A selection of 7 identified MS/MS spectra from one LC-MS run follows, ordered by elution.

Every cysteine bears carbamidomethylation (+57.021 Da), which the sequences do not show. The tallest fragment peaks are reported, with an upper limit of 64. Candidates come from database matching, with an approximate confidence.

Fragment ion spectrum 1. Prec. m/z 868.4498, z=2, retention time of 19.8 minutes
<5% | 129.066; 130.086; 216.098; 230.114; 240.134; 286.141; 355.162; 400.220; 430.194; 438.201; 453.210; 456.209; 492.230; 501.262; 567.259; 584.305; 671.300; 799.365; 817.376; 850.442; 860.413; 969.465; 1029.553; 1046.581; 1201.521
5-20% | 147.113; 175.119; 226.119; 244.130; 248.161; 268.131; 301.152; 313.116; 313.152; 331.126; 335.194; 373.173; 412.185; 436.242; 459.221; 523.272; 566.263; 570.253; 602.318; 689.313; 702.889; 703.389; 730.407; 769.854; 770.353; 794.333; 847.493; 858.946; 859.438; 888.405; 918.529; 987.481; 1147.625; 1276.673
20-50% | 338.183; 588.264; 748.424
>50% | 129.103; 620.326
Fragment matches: y6+ 620.326; y1-H2O+ 129.103; y7+ 748.424; b6+ 588.264; b6-H2O+ 570.253; y6-H2O+ 602.318; y9+ 918.529; y11+ 1147.625; b10+ 987.481; b4+ 331.126; internal DK 244.130; internal TQA 301.152; b9+ 888.405; y1+ 147.113; y5+ 523.272; internal PST-H2O 268.131; b5+ 459.221; y3+ 335.194; internal DKE 373.173; y4+ 436.242; y8+ 847.493; parent-NH3++ 859.438; b7+ 689.313; y2+ 248.161; y13++ iso1 703.389; y13++ 702.889; y12+ 1276.673; b4-H2O+ 313.116; parent-H2O++ 858.946; y7-H2O+ 730.407; y10-NH3+ 1029.553; b8+ 817.376; b3+ 216.098; b8-H2O+ 799.365; internal PST 286.141; internal DKE-H2O 355.162; b10-H2O+ 969.465; b7-H2O+ 671.300; internal ETQA 430.194; internal TQAV 400.220; b2+ 129.066; internal TQ 230.114; y10+ 1046.581; a9+ 860.413; y1-NH3+ 130.086
Candidates: {"AGSDKETQAVKPSTSTK as its M+1 isotope": "almost certain"}
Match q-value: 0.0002
Species: Treponema denticola
Precursor neutral mass: 1734.885 Da (M+1 peak)
Residues whose order the peaks leave open: A1-G2

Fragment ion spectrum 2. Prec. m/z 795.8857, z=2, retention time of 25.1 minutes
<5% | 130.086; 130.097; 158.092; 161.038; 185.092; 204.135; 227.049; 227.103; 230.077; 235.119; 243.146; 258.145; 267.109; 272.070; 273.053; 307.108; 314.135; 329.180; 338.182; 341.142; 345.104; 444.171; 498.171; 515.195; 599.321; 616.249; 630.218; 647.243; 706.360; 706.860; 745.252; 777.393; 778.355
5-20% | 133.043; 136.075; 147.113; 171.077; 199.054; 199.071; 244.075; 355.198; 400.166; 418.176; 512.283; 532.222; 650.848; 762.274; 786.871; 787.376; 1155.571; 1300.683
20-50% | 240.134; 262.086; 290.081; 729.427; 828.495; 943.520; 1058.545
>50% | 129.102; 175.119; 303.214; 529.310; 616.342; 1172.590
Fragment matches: y1+ 175.119; y2+ 303.214; y5+ 616.342; y10+ 1172.590; y4+ 529.310; y6+ 729.427; y7+ 828.495; a2+ 262.086; y8+ 943.520; y9+ 1058.545; b2+ 290.081; internal EK-H2O 240.134; a1+ 133.043; y11++ 650.848; y11+ 1300.683; parent-NH3++ iso1 787.376; parent-NH3++ 786.871; y4-NH3+ 512.283; y10-NH3+ 1155.571; b6+ 762.274; internal PEK 355.198; b4+ 532.222; b3+ 418.176; b3-H2O+ 400.166; b2-H2O+ 272.070; b4-NH3+ 515.195; internal KN 243.146; internal NDD 345.104; b5+ 647.243; b5-NH3+ 630.218; b6-NH3+ 745.252; internal PE 227.103; internal EK 258.145; internal NDDV 444.171; y1-NH3+ 158.092; y12-NH3++ 706.860; y5-NH3+ 599.321; internal SPE 314.135; internal ND 230.077; y12-H2O++ 706.360; internal SP 185.092
Candidates: {"CEKNDDVLSPEKR as its M+1 isotope": "almost certain"}
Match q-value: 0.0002
Species: Treponema denticola
Precursor neutral mass: 1589.757 Da (M+1 peak)
Residues whose order the peaks leave open: C1-E2, P10-E11

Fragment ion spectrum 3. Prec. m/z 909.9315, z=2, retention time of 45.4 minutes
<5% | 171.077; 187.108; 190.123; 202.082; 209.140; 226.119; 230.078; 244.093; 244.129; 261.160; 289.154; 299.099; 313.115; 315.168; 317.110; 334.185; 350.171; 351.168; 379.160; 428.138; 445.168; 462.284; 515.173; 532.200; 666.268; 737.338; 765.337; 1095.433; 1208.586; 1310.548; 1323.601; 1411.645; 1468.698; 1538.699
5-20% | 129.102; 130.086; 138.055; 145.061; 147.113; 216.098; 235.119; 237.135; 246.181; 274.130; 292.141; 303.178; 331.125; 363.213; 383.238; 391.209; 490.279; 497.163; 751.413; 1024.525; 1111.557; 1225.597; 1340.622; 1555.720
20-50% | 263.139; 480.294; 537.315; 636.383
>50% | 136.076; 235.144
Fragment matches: immonium Y 136.076; a2+ 235.144; y5+ 537.315; y6+ 636.383; b2+ 263.139; y4+ 480.294; internal VGPH 391.209; y9+ 1024.525; internal SGA 216.098; internal PH 235.119; internal GPH 292.141; y10+ 1111.557; internal SGAD 331.125; y7+ 751.413; y15+ 1555.720; internal SG 145.061; y11+ 1225.597; y3+ 383.238; y12+ 1340.622; y1-H2O+ 129.102; y1+ 147.113; internal HV 237.135; y1-NH3+ 130.086; y2+ 246.181; y4-H2O+ 462.284; y14+ 1468.698; internal HV-CO 209.140; internal DNS-H2O 299.099; internal DNS 317.110; internal PHV 334.185; internal DN 230.078; y15-NH3+ 1538.699; y12-NH3+ 1323.601; internal GAD 244.093; internal NSL 315.168; internal VSG-H2O 226.119; internal VS 187.108; internal NS 202.082; b3+ 350.171; internal VSG 244.129
Candidates: {"YVSGADNSLCDVGPHVK as its M+1 isotope": "almost certain"}
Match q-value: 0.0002
Species: Treponema denticola
Precursor neutral mass: 1817.848 Da (M+1 peak)
Residues whose order the peaks leave open: Y1-V2, G4-A5, L9-C10

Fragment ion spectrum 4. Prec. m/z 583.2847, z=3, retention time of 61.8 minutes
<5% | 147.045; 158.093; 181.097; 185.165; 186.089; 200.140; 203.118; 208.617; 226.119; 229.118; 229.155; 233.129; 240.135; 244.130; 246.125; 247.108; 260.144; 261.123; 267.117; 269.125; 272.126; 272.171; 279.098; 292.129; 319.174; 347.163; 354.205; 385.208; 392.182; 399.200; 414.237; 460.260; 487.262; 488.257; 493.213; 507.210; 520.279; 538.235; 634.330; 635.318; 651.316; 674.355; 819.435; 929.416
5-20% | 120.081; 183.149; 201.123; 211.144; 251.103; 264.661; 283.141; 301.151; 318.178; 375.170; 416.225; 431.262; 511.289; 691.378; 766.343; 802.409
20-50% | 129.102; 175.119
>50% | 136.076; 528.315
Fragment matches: immonium Y 136.076; y4+ 528.315; y1+ 175.119; y5+ 691.378; internal PI-CO 183.149; y3+ 431.262; y4++ 264.661; y2+ 318.178; y4-NH3+ 511.289; internal YD-CO 251.103; y2-NH3+ 301.151; b6+ 766.343; internal PI 211.144; y6-NH3+ 802.409; b3+ 375.170; internal DL-CO 201.123; internal YD 279.098; internal DL 229.118; internal YQ 292.129; y6+ 819.435; b2+ 260.144; internal DLY 392.182; y1-NH3+ 158.093; internal DLYD 507.210; b4+ 488.257; internal PIE[+14.0157] 354.205; b5+ 651.316; internal YP 261.123; y5-NH3+ 674.355; y3-NH3+ 414.237; internal KD 244.130; a4+ 460.260; internal YP-CO 233.129; b7+ 929.416; internal KDLY 520.279
Candidates: {"MKDLYDYQYPIE[+14.0157]R": "highly likely"}
Error: +2.0 ppm
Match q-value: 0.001
Species: Treponema denticola
Precursor neutral mass: 1746.832 Da
Residues whose order the peaks leave open: M1-K2

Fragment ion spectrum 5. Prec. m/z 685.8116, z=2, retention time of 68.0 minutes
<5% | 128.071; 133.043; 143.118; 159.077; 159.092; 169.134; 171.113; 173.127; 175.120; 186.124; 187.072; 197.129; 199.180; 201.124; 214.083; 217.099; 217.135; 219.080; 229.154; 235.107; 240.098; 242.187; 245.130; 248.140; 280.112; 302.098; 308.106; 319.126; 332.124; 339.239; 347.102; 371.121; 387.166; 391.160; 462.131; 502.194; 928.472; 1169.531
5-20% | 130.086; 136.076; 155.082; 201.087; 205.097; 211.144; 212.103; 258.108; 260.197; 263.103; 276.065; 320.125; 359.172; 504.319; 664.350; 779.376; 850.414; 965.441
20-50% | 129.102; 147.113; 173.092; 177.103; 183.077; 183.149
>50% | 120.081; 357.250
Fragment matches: immonium F 120.081; y3+ 357.250; internal GF-CO 177.103; b2-H2O+ 183.077; a2+ 173.092; y1+ 147.113; internal PL-CO 183.149; y1-H2O+ 129.102; internal PL 211.144; y8+ 965.441; y1-NH3+ 130.086; internal GFD 320.125; internal GF 205.097; y2+ 260.197; y7+ 850.414; y4+ 504.319; y5+ 664.350; b2+ 201.087; y6+ 779.376; internal FD 263.103; b3+ 258.108; internal DC 276.065; internal DA 187.072; internal ADC 347.102; internal DAD 302.098; b5-H2O+ 502.194; y3-H2O+ 339.239; immonium C(cam) 133.043; internal FP 245.130; b4-H2O+ 387.166; internal DADC 462.131; internal FD-CO 235.107; internal CF-CO 280.112; internal DA-CO 159.077; y10+ 1169.531; internal FP-CO 217.135; internal CF 308.106; b3-H2O+ 240.098; internal AGFD 391.160; y2-H2O+ 242.187
Candidates: {"EAGFDADCFPLK as its M+1 isotope": "almost certain"}
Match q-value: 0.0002
Species: Treponema denticola
Precursor neutral mass: 1369.609 Da (M+1 peak)
Residues whose order the peaks leave open: E1-A2

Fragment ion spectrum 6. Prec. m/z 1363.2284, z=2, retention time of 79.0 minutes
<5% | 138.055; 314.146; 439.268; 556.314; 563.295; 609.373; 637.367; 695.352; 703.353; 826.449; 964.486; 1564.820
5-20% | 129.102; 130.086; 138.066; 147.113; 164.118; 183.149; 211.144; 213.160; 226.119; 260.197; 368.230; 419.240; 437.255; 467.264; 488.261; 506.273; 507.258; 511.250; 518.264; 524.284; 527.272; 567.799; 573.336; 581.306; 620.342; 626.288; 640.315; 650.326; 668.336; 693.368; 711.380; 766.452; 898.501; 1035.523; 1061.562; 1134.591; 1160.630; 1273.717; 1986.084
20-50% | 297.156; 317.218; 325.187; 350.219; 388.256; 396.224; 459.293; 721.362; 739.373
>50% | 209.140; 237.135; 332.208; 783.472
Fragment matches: b2+ 237.135; y8+ 783.472; a2+ 209.140; b3-H2O+ 332.208; internal PQAV 396.224; b3+ 350.219; b8+ 739.373; y4+ 388.256; b8-H2O+ 721.362; y3+ 317.218; y5+ 459.293; internal PLN 325.187; internal APQ 297.156; y6+ 573.336; b7+ 668.336; y1+ 147.113; internal PQ 226.119; b7-H2O+ 650.326; y9+ 898.501; y10+ 1061.562; a8+ 711.380; y1-H2O+ 129.102; b5+ 524.284; internal PLNAA 467.264; b12+ 1134.591; b11+ 1035.523; b4+ 437.255; b6+ 581.306; b4-H2O+ 419.240; internal PL-CO 183.149; internal PL 211.144; y1-NH3+ 130.086; y11+ 1160.630; y12+ 1273.717; b5-H2O+ 506.273; y8-NH3+ 766.452; y19+ 1986.084; y2+ 260.197; internal VI 213.160; y6-NH3+ 556.314; internal NAAG 314.146; b10+ 964.486; b6-H2O+ 563.295; b16+ 1564.820
Candidates: {"HVISSGSAPQAVMSVLVYDPLNAAGLK as its M+1 isotope": "almost certain"}
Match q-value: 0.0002
Species: Treponema denticola
Precursor neutral mass: 2724.442 Da (M+1 peak)
Residues whose order the peaks leave open: H1-V2, P9-Q10, M13-V15, P20-L21

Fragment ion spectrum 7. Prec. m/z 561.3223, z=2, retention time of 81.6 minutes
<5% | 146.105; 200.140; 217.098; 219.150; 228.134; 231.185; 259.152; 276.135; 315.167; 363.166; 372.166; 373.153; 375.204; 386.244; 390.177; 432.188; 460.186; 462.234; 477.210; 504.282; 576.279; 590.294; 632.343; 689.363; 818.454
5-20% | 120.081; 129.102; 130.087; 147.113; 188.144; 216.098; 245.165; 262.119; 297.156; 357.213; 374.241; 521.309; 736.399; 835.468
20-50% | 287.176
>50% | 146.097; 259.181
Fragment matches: a2+ 259.181; b2+ 287.176; internal SQ 216.098; y6+ 736.399; immonium F 120.081; y3+ 374.241; y4+ 521.309; y7+ 835.468; internal FN 262.119; y1+ 147.113; y1-H2O+ 129.102; y3-NH3+ 357.213; internal VSQ-H2O 297.156; y1-NH3+ 130.087; internal FNL 375.204; internal NL-CO 200.140; internal SQF 363.166; internal SQFN 477.210; internal VSQ 315.167; b3+ 386.244; y5-NH3+ 632.343; internal FVSQ 462.234; y4-NH3+ 504.282; internal QF 276.135; internal QFN 390.177; internal NL 228.134
Candidates: {"[+26.0157]-LFVSQFNLK": "highly likely"}
Error: +1.8 ppm
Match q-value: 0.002
Species: Treponema denticola
Precursor neutral mass: 1120.630 Da
Residues whose order the peaks leave open: L1-F2, S4-Q5, N7-L8

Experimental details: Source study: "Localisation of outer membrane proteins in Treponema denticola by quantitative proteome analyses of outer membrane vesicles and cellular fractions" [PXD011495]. Organism(s): Treponema denticola ATCC 35405. The sample: strain: ATCC 35405. The proteins had been digested by trypsin. Instrument: Q Exactive, HCD.